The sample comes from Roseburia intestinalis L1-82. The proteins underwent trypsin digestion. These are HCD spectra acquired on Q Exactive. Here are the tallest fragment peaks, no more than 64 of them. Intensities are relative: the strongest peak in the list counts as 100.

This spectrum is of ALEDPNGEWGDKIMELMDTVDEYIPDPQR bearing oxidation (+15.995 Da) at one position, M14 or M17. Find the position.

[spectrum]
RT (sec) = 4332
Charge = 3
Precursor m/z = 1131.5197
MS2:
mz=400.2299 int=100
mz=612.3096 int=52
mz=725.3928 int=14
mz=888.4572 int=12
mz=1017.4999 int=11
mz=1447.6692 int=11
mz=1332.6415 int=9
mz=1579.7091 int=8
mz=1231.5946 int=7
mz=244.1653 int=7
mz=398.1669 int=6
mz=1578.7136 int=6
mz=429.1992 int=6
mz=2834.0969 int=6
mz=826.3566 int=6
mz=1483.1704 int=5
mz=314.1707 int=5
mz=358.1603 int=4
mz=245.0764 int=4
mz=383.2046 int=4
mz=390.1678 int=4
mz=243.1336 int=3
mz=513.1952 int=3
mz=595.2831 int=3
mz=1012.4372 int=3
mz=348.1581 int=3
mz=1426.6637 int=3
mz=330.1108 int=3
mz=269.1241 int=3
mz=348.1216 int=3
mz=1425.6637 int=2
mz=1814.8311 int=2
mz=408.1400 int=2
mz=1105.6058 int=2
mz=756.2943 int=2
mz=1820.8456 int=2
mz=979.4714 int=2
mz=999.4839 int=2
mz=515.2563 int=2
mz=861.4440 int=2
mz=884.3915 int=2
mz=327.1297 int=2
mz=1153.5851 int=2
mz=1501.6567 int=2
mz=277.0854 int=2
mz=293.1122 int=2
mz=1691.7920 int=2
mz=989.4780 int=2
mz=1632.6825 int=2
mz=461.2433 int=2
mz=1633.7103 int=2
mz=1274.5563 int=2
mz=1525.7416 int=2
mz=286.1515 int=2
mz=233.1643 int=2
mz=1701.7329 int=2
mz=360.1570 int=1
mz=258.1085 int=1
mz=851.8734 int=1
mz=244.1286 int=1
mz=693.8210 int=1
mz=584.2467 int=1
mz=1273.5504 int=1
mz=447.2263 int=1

The site is M14, and the peptide is written ALEDPNGEWGDKIM[+15.9949]ELMDTVDEYIPDPQR. Supporting ion data: y13 at 1578.7136, b16 at 1814.8311 and y15 at 1820.8456. Fit: M14, not M17.

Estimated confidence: secure, 99%
Fragment matches: 243.1336 is internal LE, 244.1286 is internal DK, 245.0764 is internal ED, 269.1241 is internal PNG, 277.0854 is internal M[+15.9949]E, 286.1515 is y2-NH3, 293.1122 is internal EY, 314.1707 is b3, 327.1297 is internal DPN, 330.1108 is internal MDT-H2O, 348.1216 is internal MDT, 358.1603 is internal LED, 360.1570 is internal LMD, 383.2046 is y3-NH3, 390.1678 is internal IM[+15.9949]E, 398.1669 is internal PNGE, 400.2299 is y3, 408.1400 is internal DEY, 429.1992 is b4, 515.2563 is y4, 584.2467 is internal PNGEW, 595.2831 is y5-NH3, 612.3096 is y5, 725.3928 is y6, 826.3566 is b8, 888.4572 is y7, 999.4839 is y8-H2O, 1012.4372 is b9, 1017.4999 is y8, 1231.5946 is y10, 1332.6415 is y11, 1425.6637 is b13, 1426.6637 is b13 iso1, 1447.6692 is y12, 1578.7136 is y13, 1579.7091 is y13 iso1, 1691.7920 is y14, 1701.7329 is b15, 1814.8311 is b16, 1820.8456 is y15